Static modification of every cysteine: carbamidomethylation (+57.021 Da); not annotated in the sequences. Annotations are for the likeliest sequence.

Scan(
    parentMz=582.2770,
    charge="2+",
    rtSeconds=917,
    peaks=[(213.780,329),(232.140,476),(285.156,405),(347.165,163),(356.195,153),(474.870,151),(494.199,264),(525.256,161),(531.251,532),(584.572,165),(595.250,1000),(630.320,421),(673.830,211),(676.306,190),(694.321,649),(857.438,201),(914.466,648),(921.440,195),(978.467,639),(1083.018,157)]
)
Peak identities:
| m/z | ion |
|---|---|
| 232.140 | y2 |
| 347.165 | y3 |
| 494.199 | y4 |
| 595.250 | y5 |
| 694.321 | y6 |
| 921.440 | y8 |
| 978.467 | y9 |
| 525.256 | y10++ |
| 285.156 | b6++ |
| 531.251 | y5-CH4SO |
| 630.320 | y6-CH4SO |
| 676.306 | y6-H2O |
| 914.466 | y9-CH4SO |
| 356.195 | internal-AGGK[Acetyl] |
Proposed peptides:
1. NAGGK[Acetyl]VTM[Oxidation]DGR	0.99
PTMs: acetylation on K5 and oxidation on M8
Molecular formula: C45H78N16O18S
Matched intensity: 83%
Source protein: Protein phosphatase 1G (PPM1G, O15355)
Organism: Homo sapiens
Precursor neutral mass: 1162.539 Da
Residues the ladder does not order: G4-K5, G10-R11

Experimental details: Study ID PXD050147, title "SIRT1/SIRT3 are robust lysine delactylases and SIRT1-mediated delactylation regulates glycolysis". Taxon: Homo sapiens. Experimental condition: strain: HepG2; material: cells; health: hepatoblastoma; genotype: wild type; extract: lysine acetylation peptide enrichment (pan anti-Kac). The peptides come from proteins digested with trypsin. Setup: Q Exactive HF, HCD.